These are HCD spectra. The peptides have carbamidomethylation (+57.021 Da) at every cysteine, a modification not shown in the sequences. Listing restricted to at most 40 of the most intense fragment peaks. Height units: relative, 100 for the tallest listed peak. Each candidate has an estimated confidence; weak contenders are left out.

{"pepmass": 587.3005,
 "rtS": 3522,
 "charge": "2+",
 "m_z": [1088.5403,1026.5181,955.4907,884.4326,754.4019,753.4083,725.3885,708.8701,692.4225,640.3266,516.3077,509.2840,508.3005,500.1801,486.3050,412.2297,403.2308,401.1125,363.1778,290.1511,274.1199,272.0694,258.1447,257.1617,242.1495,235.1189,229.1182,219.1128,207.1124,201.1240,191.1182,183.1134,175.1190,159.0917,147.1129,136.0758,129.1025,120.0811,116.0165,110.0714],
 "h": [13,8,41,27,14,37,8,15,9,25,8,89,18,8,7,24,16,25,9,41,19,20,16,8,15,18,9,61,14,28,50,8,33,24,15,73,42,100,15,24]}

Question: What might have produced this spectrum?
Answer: FAAMLMPHQK
Chance of being right: 99%

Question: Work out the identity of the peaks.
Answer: 147.1129 = y1, 412.2297 = y3, 509.2840 = y4, 640.3266 = y5, 753.4083 = y6, 955.4907 = y8, 1026.5181 = y9, 219.1128 = b2, 290.1511 = b3, 129.1025 = y1-H2O, 257.1617 = y2-H2O, 258.1447 = y2-NH3, 191.1182 = a2, 235.1189 = internal PH, 274.1199 = internal AAM, 363.1778 = internal PHQ, 110.0714 = immonium H, 120.0811 = immonium F

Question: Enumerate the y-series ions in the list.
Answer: y1, y3, y4, y5, y6, y8 and y9.

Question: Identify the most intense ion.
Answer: Peak at m/z 120.0811, assigned immonium F: the immonium ion of phenylalanine.

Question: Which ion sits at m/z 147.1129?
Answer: At m/z 147.1129 the ion is y1, which denotes the last residue (K), charge 1+.

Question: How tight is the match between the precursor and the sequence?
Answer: theoretical_mz=587.2990; error=+2.5 ppm.